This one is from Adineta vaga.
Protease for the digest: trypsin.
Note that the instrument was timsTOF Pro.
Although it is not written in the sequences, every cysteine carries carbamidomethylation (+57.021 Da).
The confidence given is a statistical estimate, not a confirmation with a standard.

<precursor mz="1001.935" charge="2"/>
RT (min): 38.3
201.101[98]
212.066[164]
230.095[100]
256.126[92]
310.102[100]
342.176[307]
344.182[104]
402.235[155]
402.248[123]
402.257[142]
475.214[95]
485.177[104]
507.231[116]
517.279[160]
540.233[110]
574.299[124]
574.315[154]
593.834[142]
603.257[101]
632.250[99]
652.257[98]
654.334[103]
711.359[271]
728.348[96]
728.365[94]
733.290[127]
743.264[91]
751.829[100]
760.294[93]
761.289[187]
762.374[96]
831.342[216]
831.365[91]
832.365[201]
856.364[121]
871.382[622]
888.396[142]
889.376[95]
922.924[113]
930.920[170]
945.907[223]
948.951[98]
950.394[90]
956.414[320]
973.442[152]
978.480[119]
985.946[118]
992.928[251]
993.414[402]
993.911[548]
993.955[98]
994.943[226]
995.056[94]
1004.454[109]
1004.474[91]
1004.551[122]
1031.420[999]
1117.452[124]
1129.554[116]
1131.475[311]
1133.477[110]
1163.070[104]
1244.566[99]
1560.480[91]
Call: NNLCEEIVCCHGDQVR, probability 99%
Mods: only the fixed ones
Explained intensity: 44%
Cleavages seen: 8 of 15
Order taken from the database: N1-L3, C4-E6, I7-V8, Q14-R16
Peak annotations:
201.101  a2+
212.066  b2-NH3+
342.176  b3+
402.248  y3+
485.177  b4-NH3+
517.279  y4+
574.299  y5+
711.359  y6+
743.264  b6-NH3+
760.294  b6+
831.342  y13++
856.364  b7-NH3+
871.382  y7+
992.928  prec-H2O++
993.414  prec-NH3++
993.911  prec-NH3++ M+1
1031.420  y8+